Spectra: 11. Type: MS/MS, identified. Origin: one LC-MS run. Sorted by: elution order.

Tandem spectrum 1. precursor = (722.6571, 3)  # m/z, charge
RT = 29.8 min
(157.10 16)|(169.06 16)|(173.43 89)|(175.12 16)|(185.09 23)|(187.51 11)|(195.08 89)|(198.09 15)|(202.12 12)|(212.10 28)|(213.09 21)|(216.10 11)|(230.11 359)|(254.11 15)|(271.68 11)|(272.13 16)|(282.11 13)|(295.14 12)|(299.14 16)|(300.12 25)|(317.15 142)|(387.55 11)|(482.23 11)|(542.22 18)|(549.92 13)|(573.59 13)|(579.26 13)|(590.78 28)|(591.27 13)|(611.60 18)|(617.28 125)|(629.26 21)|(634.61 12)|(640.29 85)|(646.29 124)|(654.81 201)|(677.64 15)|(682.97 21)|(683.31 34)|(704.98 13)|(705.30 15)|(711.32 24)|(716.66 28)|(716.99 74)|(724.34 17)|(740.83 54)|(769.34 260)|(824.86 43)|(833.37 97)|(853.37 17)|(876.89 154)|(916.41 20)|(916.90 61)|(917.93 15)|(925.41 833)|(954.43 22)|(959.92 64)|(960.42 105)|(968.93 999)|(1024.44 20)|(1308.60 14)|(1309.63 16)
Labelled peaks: 968.93: y19^2 | 925.41: y18^2 | 230.11: b2 | 769.34: y15^2 | 654.81: y12^2 | 876.89: y17^2 | 317.15: b3 | 617.28: y18^3 | 646.29: y12-NH3^2 | 960.42: y19-NH3^2 | 833.37: y16^2 | 716.99: precursor-NH3^3 | 959.92: y19-H2O^2 | 916.90: y18-NH3^2 | 740.83: y14^2 | 824.86: y16-NH3^2 | 716.66: precursor-H2O^3 | 590.78: y11^2 | 212.10: b2-H2O | 300.12: b3-NH3 | 185.09: internal SP | 213.09: b2-NH3 | 1024.44: y20-NH3^2 | 916.41: y18-H2O^2 | 542.22: internal PSQGGD | 724.34: y7 | 157.10: internal SP-CO | 299.14: b3-H2O | 175.12: y1 | 198.09: internal QS-H2O | 1308.60: y12 | 202.12: a2 | 216.10: internal QS
Best candidate: TQSPSQGGDQGNREGGYQGSR
Probability: 99%

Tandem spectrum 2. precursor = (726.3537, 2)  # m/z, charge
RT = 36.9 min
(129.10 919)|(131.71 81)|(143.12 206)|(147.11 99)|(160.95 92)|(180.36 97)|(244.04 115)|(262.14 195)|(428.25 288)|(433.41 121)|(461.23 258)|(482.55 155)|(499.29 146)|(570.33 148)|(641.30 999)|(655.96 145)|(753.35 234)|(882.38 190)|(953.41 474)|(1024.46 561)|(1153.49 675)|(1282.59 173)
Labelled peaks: 641.30: y11^2 | 129.10: y1-H2O | 1153.49: y10 | 1024.46: y9 | 953.41: y8 | 428.25: b4 | 461.23: y4 | 753.35: y6 | 143.12: a2 | 262.14: y2 | 882.38: y7 | 570.33: b6 | 499.29: b5 | 147.11: y1
Best candidate: AVKEAAEYEAQDK
Probability: 99%

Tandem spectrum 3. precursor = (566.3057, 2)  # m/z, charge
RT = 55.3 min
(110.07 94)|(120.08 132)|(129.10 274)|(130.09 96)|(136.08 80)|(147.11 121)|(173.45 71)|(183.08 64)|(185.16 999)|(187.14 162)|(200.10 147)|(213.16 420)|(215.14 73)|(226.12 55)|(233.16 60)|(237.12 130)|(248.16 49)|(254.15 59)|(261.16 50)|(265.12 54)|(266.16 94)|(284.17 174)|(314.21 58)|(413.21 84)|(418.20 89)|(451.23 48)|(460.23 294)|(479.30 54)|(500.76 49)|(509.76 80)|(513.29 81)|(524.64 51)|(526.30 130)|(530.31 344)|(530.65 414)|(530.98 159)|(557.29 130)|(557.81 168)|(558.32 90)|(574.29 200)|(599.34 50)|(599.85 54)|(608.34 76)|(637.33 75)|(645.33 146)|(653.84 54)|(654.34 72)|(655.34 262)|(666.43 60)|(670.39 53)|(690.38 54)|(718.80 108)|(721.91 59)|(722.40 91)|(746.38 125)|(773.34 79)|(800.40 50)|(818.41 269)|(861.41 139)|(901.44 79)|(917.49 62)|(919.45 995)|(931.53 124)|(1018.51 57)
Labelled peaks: 185.16: a2 | 919.45: y7 | 213.16: b2 | 460.23: y7^2 | 129.10: y1-H2O | 818.41: y6 | 655.34: y5 | 284.17: y2 | 237.12: internal TY-CO | 526.30: y4 | 147.11: y1 | 130.09: y1-NH3 | 266.16: y2-H2O | 110.07: H immonium | 413.21: y3 | 509.76: y8^2 | 136.08: Y immonium | 901.44: y7-H2O | 637.33: y5-H2O | 314.21: b3 | 1018.51: y8 | 265.12: internal TY | 500.76: y8-H2O^2 | 451.23: y7-H2O^2
Best candidate: LVTYEIEHK
Probability: 99%

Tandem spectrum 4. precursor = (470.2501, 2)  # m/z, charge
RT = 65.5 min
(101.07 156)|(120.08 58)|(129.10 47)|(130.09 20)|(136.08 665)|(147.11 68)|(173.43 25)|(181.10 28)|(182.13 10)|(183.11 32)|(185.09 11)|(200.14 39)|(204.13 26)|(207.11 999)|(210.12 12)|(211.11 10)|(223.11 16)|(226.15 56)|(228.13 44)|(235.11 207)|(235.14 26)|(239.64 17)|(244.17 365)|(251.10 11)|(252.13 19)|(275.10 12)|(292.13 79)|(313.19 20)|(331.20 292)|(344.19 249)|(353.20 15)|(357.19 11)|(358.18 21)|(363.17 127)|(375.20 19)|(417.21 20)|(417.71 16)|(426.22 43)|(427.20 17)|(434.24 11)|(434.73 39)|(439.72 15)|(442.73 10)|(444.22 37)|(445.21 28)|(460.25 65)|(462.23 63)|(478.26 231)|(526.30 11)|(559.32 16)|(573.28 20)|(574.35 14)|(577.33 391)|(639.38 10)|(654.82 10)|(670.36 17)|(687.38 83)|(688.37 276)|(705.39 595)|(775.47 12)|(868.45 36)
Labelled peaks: 207.11: a2 | 136.08: Y immonium | 705.39: y6 | 577.33: y5 | 244.17: y2 | 331.20: y3 | 688.37: y6-NH3 | 344.19: y6-H2O^2 | 478.26: y4 | 235.11: b2 | 101.07: Q immonium | 363.17: b3 | 687.38: y6-H2O | 292.13: internal YQ | 147.11: y1 | 460.25: y4-H2O | 462.23: b4 | 120.08: F immonium | 226.15: y2-H2O | 129.10: y1-H2O | 228.13: internal QV | 426.22: y7-NH3^2 | 200.14: internal QV-CO | 434.73: y7^2 | 444.22: b4-H2O | 868.45: y7 | 445.21: b4-NH3 | 130.09: y1-NH3 | 313.19: y3-H2O | 375.20: internal QVF | 239.64: y4^2 | 353.20: y6^2 | 185.09: internal SP | 434.24: a4
Best candidate: AYQVFSPK
Probability: 99%

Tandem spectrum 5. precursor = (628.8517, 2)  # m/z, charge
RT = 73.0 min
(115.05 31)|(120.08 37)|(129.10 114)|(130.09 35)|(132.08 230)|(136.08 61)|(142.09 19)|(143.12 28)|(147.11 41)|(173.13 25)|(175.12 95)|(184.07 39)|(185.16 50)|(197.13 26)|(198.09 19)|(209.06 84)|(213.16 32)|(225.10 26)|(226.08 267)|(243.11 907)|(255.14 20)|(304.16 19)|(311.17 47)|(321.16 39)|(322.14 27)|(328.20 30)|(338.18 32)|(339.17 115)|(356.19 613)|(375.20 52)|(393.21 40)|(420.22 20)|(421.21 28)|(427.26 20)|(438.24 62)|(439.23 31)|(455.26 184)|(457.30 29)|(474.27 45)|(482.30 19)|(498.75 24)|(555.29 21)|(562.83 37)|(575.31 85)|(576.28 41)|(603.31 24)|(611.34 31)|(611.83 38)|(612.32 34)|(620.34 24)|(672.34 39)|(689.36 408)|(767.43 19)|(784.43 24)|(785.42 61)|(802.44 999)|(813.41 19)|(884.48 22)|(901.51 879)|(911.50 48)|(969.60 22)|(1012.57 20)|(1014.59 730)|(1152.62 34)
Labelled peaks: 802.44: y7 | 243.11: b2 | 901.51: y8 | 1014.59: y9 | 356.19: b3 | 689.36: y6 | 226.08: b2-NH3 | 455.26: b4 | 339.17: b3-NH3 | 175.12: y1 | 575.31: y5 | 438.24: b4-NH3 | 785.42: y7-NH3 | 375.20: y3 | 185.16: internal LV-CO | 474.27: y4 | 393.21: y7-NH3^2 | 672.34: y6-NH3 | 562.83: y10-H2O^2 | 213.16: internal LV | 338.18: b3-H2O | 328.20: a3 | 225.10: b2-H2O | 620.34: precursor-NH3^2 | 784.43: y7-H2O | 884.48: y8-NH3 | 427.26: a4 | 304.16: y2
Best candidate: NQLVINTVAER
Probability: 99%

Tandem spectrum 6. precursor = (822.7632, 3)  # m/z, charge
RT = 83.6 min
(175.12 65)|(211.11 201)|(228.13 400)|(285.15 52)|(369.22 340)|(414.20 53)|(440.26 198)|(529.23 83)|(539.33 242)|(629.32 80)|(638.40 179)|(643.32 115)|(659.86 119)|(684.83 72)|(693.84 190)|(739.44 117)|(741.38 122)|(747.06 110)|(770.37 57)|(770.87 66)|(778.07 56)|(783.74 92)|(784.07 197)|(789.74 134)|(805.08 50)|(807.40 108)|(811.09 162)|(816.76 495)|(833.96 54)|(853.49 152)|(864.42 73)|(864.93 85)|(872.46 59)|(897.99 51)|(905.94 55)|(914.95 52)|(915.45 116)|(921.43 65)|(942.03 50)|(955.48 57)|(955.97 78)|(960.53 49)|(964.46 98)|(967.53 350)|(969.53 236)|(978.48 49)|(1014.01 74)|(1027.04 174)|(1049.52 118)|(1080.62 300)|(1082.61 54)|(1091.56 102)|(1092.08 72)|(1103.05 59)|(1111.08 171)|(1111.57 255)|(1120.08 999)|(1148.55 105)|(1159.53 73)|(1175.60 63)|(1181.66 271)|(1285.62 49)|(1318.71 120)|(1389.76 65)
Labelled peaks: 1120.08: y21^2 | 816.76: precursor-H2O^3 | 228.13: b2 | 967.53: y9 | 369.22: y3 | 1080.62: y10 | 1181.66: y11 | 1111.57: y21-NH3^2 | 539.33: y5 | 969.53: y18^2 | 211.11: b2-NH3 | 440.26: y4 | 693.84: b13^2 | 638.40: y6 | 1027.04: y19^2 | 1111.08: y21-H2O^2 | 853.49: y8 | 789.74: y22^3 | 741.38: b14-H2O^2 | 1318.71: y12 | 659.86: y12^2 | 1049.52: b20^2 | 739.44: y7 | 643.32: b12^2 | 747.06: y21^3 | 807.40: b15^2 | 1148.55: b11 | 1091.56: y20^2 | 864.93: b16^2 13C | 529.23: b5 | 955.97: b18-NH3^2 | 1014.01: b19^2 | 864.42: b16^2 | 684.83: b13-H2O^2 | 1389.76: y13 | 175.12: y1 | 1175.60: y22-NH3^2 | 955.48: b18-H2O^2 | 905.94: b17-H2O^2 | 414.20: b4 | 285.15: b3 | 914.95: b17^2 | 960.53: y18-H2O^2 | 1285.62: b12
Best candidate: VQGEDGSKYLAHTLNNTVVAPPR
Probability: 99%

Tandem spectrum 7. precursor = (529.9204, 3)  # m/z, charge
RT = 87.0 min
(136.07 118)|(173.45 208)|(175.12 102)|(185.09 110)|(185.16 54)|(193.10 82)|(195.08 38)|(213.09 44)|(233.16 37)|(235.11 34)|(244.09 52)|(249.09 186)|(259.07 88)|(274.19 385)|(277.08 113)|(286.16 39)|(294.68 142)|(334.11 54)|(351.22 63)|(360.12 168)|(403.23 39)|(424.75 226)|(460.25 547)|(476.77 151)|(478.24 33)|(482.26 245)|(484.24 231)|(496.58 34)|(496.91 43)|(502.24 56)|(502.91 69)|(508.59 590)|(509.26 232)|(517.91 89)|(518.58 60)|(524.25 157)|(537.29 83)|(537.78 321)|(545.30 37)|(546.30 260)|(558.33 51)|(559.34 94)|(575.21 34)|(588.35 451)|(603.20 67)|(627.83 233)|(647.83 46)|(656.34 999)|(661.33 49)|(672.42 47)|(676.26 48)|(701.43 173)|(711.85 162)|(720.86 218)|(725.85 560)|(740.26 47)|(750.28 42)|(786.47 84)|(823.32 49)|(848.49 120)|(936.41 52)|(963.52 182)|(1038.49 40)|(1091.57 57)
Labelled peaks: 656.34: y11^2 | 508.59: precursor-CH4SO^3 | 460.25: y4 | 588.35: y5 | 274.19: y2 | 537.78: y9-NH3^2 | 546.30: y9^2 | 482.26: y8^2 | 627.83: y10^2 | 424.75: y7^2 | 720.86: y12^2 | 249.09: a2 | 963.52: y8 | 701.43: y6 | 711.85: y12-H2O^2 | 524.25: precursor-NH3^3 | 294.68: y5^2 | 848.49: y7 | 136.07: Y immonium | 277.08: b2 | 175.12: y1 | 259.07: b2-H2O | 537.29: y9-H2O^2 | 351.22: y6^2 | 1091.57: y9 | 334.11: b3 | 936.41: b8-CH4SO | 244.09: internal QD | 823.32: b7-CH4SO | 676.26: b6-CH4SO | 740.26: b6 | 647.83: y11-NH3^2 | 213.09: b2-CH4SO | 286.16: y5-NH3^2 | 403.23: y3
Best candidate: M(ox)EGYQDFLKGEVR
Probability: 99%

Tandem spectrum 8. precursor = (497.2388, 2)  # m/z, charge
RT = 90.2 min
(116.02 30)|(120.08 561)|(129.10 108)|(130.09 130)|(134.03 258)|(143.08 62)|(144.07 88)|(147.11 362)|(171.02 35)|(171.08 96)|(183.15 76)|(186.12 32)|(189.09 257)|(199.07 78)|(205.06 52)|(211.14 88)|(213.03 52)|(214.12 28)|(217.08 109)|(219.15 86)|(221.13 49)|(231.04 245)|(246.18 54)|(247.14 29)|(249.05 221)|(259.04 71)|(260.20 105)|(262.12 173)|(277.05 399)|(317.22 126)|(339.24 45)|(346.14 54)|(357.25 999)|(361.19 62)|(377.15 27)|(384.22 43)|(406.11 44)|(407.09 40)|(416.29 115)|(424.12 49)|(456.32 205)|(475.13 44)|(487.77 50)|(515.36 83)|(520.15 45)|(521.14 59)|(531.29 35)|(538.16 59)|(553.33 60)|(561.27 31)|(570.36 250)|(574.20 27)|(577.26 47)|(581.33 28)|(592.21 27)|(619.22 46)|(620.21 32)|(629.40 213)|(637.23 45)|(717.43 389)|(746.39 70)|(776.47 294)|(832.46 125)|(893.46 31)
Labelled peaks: 357.25: y3 | 120.08: F immonium | 277.05: b2 | 717.43: y6 | 147.11: y1 | 134.03: a1 | 570.36: y5 | 249.05: a2 | 456.32: y4 | 262.12: internal FN | 130.09: y1-NH3 | 832.46: y7 | 129.10: y1-H2O | 260.20: y2 | 211.14: internal PL | 183.15: internal PL-CO | 259.04: b2-H2O | 361.19: internal FNV | 553.33: y5-NH3 | 538.16: b4 | 521.14: b4-NH3 | 424.12: b3 | 619.22: b5-H2O | 520.15: b4-H2O | 339.24: y3-H2O | 637.23: b5 | 406.11: b3-H2O | 620.21: b5-NH3 | 186.12: internal NV-CO | 214.12: internal NV | 377.15: internal DFN
Best candidate: C[+58.0055]DFNVPLK
Probability: 90%

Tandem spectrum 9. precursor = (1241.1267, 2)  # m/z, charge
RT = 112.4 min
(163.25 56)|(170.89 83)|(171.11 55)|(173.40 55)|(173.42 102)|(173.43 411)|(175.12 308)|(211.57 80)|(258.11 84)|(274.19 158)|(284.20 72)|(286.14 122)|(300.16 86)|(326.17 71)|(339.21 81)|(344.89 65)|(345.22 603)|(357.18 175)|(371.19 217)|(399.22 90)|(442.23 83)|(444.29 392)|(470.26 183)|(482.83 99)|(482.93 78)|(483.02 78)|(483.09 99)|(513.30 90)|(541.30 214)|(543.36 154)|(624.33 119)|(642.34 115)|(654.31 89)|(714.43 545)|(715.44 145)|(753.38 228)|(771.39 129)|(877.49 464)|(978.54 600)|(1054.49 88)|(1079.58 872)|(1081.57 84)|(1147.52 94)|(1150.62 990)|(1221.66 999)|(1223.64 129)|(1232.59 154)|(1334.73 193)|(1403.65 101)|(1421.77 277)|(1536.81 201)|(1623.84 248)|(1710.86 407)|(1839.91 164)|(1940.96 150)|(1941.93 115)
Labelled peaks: 1221.66: y12 | 1150.62: y11 | 1079.58: y10 | 345.22: y3 | 978.54: y9 | 714.43: y7 | 877.49: y8 | 1710.86: y17 | 444.29: y4 | 175.12: y1 | 1421.77: y14 | 1623.84: y16 | 753.38: b8-H2O | 371.19: internal ADAL | 541.30: b6 | 1536.81: y15 | 1334.73: y13 | 470.26: b5 | 357.18: b4 | 1839.91: y18 | 274.19: y2 | 543.36: y5 | 1940.96: y19 | 771.39: b8 | 286.14: b3 | 624.33: b7-H2O | 642.34: b7 | 1147.52: b12 | 513.30: a6 | 300.16: internal DAL | 258.11: internal ADA | 171.11: b2
Best candidate: VADALATESSDSLAATTYGNVVAVR
Probability: 99%

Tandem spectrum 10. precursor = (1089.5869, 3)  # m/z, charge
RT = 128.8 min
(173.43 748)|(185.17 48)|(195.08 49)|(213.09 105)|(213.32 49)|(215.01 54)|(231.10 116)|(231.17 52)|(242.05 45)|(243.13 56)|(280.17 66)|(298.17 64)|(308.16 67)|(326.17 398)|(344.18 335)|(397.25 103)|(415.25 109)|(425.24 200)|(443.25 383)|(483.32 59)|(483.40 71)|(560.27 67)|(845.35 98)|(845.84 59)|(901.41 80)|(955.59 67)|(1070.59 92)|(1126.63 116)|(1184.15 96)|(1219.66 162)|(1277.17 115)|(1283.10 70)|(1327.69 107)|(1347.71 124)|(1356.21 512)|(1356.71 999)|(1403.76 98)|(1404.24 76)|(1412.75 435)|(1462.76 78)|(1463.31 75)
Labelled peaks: 1356.71: y24^2 13C | 1356.21: y24^2 | 1412.75: y25^2 | 326.17: b3-H2O | 443.25: b4 | 344.18: b3 | 425.24: b4-H2O | 1219.66: y21^2 | 1347.71: y24-NH3^2 | 1126.63: y19^2 | 231.10: b2 | 415.25: a4 | 1327.69: y23^2 | 213.09: b2-H2O | 1403.76: y25-H2O^2 | 1184.15: y20^2 | 1404.24: y25-NH3^2 | 955.59: y8
Best candidate: ETLVIGTDADINTLDLQKQQDQINNIILK
Probability: 90%

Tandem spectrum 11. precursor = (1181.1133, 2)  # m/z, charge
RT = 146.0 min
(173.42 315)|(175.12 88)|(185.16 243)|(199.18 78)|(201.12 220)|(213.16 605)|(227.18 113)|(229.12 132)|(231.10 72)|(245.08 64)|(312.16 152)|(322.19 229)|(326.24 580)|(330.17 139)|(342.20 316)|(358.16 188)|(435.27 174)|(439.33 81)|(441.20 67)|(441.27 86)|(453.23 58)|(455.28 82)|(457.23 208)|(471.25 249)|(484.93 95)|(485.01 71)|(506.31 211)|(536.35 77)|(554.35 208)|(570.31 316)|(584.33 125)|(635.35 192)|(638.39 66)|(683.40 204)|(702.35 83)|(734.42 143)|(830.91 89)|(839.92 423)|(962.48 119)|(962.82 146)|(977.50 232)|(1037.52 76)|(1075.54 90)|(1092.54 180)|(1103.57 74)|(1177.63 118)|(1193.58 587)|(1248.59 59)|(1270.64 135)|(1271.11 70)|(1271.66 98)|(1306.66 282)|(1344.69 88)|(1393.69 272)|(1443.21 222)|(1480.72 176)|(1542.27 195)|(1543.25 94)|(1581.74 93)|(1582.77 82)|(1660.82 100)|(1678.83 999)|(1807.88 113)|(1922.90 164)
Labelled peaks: 1678.83: y15 | 213.16: b2 | 1193.58: y10 | 326.24: b3 | 839.92: y15^2 | 342.20: internal ILD | 1306.66: y11 | 1393.69: y12 | 471.25: internal ILDE | 185.16: a2 | 977.50: y8 | 322.19: y2 | 201.12: internal SL | 506.31: y4 | 554.35: b5 | 683.40: b6 | 635.35: y5 | 358.16: internal LDE | 1092.54: y9 | 1480.72: y13 | 435.27: y3 | 1922.90: y17 | 312.16: internal LTD-H2O | 734.42: y6 | 330.17: internal LTD | 229.12: internal LD | 1807.88: y16 | 227.18: internal IL | 1660.82: y15-H2O | 830.91: y15-H2O^2 | 175.12: y1 | 441.27: internal VILD | 439.33: b4 | 199.18: internal IL-CO | 536.35: b5-H2O | 245.08: internal DE
Best candidate: LVILDEPTSSLTDNEVEALFR
Probability: 99%

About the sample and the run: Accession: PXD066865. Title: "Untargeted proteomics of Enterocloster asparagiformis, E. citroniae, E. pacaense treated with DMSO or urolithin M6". Sample conditions: material: cell lysate; treatment: vehicle (DMSO); time: 4 h. Digestion enzyme: trypsin. Measurements were performed with Orbitrap Fusion as the instrument.